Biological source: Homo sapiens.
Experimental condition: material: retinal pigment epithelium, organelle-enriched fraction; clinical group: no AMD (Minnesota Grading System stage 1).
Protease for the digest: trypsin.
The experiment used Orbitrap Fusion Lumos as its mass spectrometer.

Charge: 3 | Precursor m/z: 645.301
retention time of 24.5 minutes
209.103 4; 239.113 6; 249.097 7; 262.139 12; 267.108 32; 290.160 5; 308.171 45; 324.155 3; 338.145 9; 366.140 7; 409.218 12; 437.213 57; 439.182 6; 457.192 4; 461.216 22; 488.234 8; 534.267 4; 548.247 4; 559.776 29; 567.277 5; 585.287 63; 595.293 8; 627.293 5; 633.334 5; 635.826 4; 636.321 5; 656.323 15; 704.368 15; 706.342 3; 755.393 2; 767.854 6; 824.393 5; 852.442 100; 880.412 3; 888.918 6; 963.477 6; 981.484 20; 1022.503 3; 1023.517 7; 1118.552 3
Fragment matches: -
Best candidate: unassigned
Several fragments fit a peptide of similar m/z: VAHEPVAPPEDK, 2+, precursor 644.83. Ions: 262.139 = y2+; 308.171 = b3+; 437.213 = b4+; 488.234 = y4+; 534.267 = b5+; 585.287 = y5+; 633.334 = b6+; 656.323 = y6+; 704.368 = b7+; 755.393 = y7+; 852.442 = y8+; 981.484 = y9+; 1118.552 = y10+